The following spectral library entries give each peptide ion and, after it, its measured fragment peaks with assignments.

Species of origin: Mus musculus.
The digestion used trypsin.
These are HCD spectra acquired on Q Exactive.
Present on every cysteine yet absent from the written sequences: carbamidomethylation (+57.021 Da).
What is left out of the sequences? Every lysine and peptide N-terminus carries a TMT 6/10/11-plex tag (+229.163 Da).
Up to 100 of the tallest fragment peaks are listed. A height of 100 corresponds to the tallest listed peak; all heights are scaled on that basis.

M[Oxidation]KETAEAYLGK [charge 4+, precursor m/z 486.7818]
(102.055, 4) <imm E> | (110.071, 4) | (119.049, 8) | (120.081, 2) | (136.075, 92) <imm Y> | (157.125, 1) | (165.399, 1) | (171.112, 1) <int LG>
(173.149, 2) | (175.119, 2) | (186.153, 1) | (201.087, 2) <int AE> | (204.155, 1) | (207.112, 2) | (230.170, 17) <cleaved tag> | (248.180, 3)
(249.159, 3) | (255.145, 1) | (273.694, 2) <y3^2+> | (308.730, 2) | (337.577, 1) | (344.249, 3) | (367.735, 2) <b2^2+> | (376.275, 15) <y1>
(386.260, 2) | (400.256, 4) | (432.256, 4) <b3^2+> | (432.294, 4) | (433.296, 100) <y2> | (436.783, 2) | (450.781, 6) | (458.149, 1)
(459.346, 1) | (472.301, 7) | (473.329, 2) | (473.774, 2) <b4-H2O^2+> | (482.780, 6) <b4^2+> | (494.811, 2) | (496.250, 1) | (504.301, 3)
(504.334, 1) | (517.797, 1) | (518.298, 12) <b5^2+> | (536.324, 1) | (536.823, 19) | (543.336, 1) | (545.376, 1) | (546.380, 24) <y3>
(550.319, 6) | (550.820, 63) | (563.332, 1) | (564.345, 1) | (568.821, 9) | (572.341, 11) | (582.317, 4) | (582.819, 55) <b6^2+>
(585.837, 4) | (586.339, 38) | (604.340, 6) | (617.837, 2) | (618.338, 32) <b7^2+> | (653.872, 9) | (661.188, 1) | (661.624, 1)
(667.870, 4) | (685.871, 3) | (699.869, 2) <b8^2+> | (709.443, 2) <y4> | (816.473, 1) | (945.516, 1) | (946.514, 1) | (1014.544, 1)
(1016.553, 1) | (1017.552, 1) | (1031.639, 1) | (1033.320, 1) | (1034.026, 1) | (1100.631, 2) <b6-CH4SO> | (1171.671, 2) <b7-CH4SO> | (1831.686, 1)
(1833.662, 1) | (1837.298, 1)
Conf.: confident, 99%